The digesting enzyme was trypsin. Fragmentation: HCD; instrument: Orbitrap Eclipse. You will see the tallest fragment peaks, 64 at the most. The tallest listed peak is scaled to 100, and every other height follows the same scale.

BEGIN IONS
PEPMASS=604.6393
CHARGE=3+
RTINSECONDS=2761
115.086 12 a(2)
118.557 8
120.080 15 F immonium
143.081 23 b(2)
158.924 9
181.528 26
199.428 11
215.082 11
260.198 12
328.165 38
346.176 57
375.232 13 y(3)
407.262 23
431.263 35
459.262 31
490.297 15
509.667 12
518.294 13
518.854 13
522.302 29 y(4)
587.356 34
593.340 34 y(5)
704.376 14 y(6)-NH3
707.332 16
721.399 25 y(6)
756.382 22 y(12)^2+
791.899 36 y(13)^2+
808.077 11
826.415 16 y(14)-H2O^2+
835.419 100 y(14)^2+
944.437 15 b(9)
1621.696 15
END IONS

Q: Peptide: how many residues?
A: 16 amino acid residues.

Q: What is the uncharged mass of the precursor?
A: Result 1810.896 Da; calc: (m/z − 1.00728) × 3.

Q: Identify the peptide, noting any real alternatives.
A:
  AASATREQEFQAFLSR	high